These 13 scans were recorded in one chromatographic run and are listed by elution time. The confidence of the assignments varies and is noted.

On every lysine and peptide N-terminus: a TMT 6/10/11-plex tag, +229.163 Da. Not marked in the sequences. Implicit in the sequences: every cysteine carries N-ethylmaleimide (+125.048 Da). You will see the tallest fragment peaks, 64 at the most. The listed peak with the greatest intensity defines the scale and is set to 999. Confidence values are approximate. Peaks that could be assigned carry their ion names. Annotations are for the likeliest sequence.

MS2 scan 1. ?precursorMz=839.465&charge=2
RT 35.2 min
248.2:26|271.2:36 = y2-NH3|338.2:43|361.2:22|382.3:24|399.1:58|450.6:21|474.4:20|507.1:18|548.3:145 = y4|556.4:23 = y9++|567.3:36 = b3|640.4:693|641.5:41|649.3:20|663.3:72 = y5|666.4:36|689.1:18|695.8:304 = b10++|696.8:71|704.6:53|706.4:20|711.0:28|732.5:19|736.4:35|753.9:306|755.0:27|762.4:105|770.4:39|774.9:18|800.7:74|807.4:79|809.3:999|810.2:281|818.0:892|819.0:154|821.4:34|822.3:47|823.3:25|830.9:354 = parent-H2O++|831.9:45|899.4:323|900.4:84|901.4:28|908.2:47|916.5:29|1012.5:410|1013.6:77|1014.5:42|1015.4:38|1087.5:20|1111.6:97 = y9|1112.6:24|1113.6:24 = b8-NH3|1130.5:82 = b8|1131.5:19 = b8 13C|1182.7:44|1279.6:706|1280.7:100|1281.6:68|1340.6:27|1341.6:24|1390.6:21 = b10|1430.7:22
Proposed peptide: LHSFVSDDIFLR (0.80) or LHSVFSDDIFLR (0.10)
The order of two neighbouring residues is in doubt.
Neutral mass: 1676.915 Da

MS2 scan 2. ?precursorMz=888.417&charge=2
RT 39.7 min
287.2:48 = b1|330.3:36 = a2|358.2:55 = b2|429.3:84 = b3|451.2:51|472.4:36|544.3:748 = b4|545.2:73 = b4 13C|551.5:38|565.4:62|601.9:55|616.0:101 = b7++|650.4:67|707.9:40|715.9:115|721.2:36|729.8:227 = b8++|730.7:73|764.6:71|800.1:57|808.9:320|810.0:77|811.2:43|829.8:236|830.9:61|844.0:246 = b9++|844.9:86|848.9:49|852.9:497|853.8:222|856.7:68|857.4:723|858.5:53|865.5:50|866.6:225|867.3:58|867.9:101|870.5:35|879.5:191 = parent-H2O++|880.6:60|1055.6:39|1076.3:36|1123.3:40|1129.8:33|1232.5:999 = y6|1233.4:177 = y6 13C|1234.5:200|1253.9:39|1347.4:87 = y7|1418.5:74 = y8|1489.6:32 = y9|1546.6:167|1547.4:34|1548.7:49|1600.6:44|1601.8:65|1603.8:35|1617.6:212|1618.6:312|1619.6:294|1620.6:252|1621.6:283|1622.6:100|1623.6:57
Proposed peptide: GAADKCTCCA (0.99)
Modifications: only the fixed ones; Explained intensity: 35%; Cleavages seen: 7 of 9; Neutral mass: 1774.819 Da

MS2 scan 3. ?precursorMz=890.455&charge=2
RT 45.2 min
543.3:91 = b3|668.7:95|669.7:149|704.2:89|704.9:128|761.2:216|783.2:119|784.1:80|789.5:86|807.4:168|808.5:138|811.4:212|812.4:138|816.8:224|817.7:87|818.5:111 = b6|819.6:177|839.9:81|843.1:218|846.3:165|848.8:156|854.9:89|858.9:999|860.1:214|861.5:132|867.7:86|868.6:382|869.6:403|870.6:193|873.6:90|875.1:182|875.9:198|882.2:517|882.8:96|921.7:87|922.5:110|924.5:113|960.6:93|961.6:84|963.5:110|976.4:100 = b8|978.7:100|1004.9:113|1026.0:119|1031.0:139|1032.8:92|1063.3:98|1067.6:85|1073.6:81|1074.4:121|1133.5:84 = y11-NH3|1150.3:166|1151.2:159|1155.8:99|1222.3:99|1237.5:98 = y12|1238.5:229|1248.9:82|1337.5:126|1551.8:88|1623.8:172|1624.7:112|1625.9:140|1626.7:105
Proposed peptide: TLVSGMASSACAATR (0.90)
Modifications: only the fixed ones; Explained intensity: 5%; Cleavages seen: 3 of 14; Neutral mass: 1778.895 Da

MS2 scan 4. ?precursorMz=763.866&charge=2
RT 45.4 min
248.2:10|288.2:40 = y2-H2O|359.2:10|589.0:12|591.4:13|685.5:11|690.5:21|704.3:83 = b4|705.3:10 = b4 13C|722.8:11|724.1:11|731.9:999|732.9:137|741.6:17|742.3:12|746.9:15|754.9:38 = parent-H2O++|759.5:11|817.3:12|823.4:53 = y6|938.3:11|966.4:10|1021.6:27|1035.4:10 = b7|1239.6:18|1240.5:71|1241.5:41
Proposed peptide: ETEDLM[+15.9949]AWMR (0.85)
Modifications: oxidation on M6; Explained intensity: 14%; Cleavages seen: 2 of 9; Neutral mass: 1525.717 Da

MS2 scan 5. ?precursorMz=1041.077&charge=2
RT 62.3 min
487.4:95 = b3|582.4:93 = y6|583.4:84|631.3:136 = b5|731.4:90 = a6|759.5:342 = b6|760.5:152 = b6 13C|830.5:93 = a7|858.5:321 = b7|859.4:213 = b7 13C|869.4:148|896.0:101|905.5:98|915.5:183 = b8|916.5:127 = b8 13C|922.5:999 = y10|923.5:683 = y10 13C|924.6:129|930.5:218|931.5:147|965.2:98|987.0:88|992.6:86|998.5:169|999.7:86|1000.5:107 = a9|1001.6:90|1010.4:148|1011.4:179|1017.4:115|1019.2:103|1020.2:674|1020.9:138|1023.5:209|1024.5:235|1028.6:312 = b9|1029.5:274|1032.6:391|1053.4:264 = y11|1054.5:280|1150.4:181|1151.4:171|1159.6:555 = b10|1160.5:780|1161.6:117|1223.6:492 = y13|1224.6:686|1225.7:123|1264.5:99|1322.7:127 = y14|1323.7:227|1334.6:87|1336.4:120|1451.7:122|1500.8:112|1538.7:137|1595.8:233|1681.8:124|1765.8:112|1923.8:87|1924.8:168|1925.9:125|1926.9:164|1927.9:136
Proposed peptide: SGLGSQVGLMPGSVGPVGPR (0.90)
Modifications: only the fixed ones; Explained intensity: 39%; Cleavages seen: 8 of 19; Neutral mass: 2080.139 Da

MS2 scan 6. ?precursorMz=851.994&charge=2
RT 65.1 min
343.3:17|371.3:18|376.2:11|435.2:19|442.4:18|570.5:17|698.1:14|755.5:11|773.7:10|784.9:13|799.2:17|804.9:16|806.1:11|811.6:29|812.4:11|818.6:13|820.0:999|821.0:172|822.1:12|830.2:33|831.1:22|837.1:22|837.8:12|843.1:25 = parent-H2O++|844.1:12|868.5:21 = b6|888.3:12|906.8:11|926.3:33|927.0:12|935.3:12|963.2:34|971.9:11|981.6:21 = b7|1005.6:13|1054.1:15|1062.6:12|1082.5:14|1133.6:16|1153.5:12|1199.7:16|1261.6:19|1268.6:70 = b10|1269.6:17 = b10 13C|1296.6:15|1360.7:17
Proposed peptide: LVQQGLLTADM[+15.9949]LR (0.90)
Modifications: oxidation on M11; Explained intensity: 8%; Cleavages seen: 3 of 12; Neutral mass: 1701.973 Da

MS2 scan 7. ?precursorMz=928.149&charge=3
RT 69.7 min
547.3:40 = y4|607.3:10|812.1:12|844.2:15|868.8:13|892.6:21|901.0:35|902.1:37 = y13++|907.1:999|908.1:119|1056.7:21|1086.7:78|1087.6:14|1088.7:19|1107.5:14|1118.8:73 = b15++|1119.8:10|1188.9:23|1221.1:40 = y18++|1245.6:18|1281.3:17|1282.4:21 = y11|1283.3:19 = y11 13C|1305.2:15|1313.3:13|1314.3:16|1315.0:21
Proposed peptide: IYTPM[+15.9949]EYKGELASYDMQLR (0.90)
Modifications: oxidation on M5; Explained intensity: 13%; Cleavages seen: 4 of 18; Neutral mass: 2781.425 Da

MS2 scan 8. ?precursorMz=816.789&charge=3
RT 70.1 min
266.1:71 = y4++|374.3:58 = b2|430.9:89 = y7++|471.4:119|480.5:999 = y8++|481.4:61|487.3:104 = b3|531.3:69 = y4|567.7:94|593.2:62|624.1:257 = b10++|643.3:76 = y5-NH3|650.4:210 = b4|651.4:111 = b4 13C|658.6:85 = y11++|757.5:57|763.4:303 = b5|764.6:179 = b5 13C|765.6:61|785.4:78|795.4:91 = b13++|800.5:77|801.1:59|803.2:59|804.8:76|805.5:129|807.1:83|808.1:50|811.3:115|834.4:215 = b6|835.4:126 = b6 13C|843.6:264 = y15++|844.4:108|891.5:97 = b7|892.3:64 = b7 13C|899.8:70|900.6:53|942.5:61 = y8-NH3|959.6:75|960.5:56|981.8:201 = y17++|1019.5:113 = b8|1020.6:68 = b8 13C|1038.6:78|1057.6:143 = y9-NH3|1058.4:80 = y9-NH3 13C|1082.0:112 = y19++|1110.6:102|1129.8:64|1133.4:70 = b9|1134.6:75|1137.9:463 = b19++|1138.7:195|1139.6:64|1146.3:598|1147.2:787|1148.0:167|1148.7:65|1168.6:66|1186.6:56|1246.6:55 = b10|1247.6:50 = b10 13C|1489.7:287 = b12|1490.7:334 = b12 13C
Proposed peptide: GSIYLAGQNLQDVSLESLRR (0.99)
Modifications: only the fixed ones; Explained intensity: 59%; Cleavages seen: 14 of 19; Neutral mass: 2447.345 Da

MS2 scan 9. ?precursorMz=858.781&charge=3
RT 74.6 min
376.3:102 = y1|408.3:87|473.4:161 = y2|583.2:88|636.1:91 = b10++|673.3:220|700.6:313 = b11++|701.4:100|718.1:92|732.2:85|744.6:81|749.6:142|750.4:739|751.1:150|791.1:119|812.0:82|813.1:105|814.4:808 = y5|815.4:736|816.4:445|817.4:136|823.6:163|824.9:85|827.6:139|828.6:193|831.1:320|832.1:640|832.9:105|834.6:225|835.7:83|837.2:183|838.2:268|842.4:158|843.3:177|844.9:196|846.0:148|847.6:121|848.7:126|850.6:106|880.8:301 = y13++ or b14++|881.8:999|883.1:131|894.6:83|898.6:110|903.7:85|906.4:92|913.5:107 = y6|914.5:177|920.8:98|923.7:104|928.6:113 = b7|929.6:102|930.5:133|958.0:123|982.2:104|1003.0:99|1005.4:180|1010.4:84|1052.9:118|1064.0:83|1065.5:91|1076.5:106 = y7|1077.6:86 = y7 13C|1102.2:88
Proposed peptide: EQGATVLCGGEVYVPEDPK (0.90)
Modifications: only the fixed ones; Explained intensity: 18%; Cleavages seen: 8 of 18; Neutral mass: 2573.321 Da

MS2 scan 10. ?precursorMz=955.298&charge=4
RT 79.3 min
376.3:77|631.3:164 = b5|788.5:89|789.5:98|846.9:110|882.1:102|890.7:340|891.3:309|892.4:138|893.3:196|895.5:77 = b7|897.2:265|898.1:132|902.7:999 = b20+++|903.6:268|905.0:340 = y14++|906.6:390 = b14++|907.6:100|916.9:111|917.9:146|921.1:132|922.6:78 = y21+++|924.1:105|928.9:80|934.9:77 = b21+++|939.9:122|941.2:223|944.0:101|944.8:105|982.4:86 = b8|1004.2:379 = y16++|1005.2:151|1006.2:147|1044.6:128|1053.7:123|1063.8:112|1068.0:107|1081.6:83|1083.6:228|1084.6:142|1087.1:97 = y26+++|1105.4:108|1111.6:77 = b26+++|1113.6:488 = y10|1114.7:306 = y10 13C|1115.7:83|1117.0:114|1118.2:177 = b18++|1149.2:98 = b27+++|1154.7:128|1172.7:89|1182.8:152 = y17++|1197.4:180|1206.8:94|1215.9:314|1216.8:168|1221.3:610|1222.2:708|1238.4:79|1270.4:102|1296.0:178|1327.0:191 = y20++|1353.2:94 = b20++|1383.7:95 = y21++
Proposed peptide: GAMAATYSALNSSKPTPQLKPIESSILAQR (0.99)
Modifications: only the fixed ones; Explained intensity: 37%; Cleavages seen: 14 of 29; Neutral mass: 3817.163 Da

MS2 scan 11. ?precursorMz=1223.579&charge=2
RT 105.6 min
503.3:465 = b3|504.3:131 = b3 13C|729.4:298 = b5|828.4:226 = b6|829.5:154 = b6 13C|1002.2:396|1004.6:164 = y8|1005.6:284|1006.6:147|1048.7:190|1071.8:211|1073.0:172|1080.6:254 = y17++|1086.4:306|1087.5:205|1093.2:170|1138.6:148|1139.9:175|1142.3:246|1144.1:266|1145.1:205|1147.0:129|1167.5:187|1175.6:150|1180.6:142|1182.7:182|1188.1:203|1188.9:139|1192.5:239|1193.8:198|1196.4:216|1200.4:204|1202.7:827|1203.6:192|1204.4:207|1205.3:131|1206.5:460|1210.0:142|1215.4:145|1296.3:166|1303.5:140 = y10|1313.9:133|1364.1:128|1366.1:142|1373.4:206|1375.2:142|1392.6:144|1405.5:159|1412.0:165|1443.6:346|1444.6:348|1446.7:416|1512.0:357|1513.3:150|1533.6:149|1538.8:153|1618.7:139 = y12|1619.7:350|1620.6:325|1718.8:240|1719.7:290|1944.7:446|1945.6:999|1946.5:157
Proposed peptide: GSEPEVSCCAPWFQSALR (0.90)
Modifications: only the fixed ones; Explained intensity: 13%; Cleavages seen: 6 of 17; Neutral mass: 2445.143 Da

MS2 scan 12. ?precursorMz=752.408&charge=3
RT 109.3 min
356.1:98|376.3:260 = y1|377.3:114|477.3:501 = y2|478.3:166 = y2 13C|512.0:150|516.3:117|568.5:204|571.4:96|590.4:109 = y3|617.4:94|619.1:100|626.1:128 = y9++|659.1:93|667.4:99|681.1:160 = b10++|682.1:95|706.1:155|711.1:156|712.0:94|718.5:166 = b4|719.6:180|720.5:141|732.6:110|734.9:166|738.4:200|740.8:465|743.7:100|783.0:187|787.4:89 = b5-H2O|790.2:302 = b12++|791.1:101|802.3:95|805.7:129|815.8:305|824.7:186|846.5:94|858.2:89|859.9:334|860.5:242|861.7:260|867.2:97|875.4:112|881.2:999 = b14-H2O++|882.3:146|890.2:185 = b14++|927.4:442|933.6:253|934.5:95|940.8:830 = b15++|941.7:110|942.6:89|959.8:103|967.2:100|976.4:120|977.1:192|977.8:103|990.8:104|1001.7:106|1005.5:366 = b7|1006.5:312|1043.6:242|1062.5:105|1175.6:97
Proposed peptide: NNFLSSLPEEMSSLTK (0.90)
Modifications: only the fixed ones; Explained intensity: 35%; Cleavages seen: 7 of 15; Neutral mass: 2254.202 Da

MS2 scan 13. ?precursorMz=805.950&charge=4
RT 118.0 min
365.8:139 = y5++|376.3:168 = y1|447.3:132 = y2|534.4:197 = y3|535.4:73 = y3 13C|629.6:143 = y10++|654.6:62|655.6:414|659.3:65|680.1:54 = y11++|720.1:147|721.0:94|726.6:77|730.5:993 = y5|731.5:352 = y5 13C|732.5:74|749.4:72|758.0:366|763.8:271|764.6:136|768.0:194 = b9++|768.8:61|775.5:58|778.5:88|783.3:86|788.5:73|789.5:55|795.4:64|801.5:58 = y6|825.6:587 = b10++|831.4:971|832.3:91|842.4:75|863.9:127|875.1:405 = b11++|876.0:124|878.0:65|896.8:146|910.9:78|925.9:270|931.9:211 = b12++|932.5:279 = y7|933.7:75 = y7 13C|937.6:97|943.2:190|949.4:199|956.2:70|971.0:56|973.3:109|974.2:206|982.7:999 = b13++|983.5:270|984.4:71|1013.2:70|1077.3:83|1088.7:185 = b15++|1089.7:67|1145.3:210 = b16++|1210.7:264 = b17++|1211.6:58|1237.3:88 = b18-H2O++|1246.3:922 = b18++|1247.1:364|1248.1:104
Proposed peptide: KNFEVMDLVDVNTPDLMAPVSAK (0.99)
Modifications: only the fixed ones; Explained intensity: 52%; Cleavages seen: 12 of 22; Neutral mass: 3219.771 Da

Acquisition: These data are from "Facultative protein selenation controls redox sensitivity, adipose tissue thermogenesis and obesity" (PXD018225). The analysed material came from Mus musculus. Protease: trypsin. Spectra were recorded on LTQ Orbitrap Velos using CID fragmentation. Expect fragment mass errors of up to 0.5 m/z.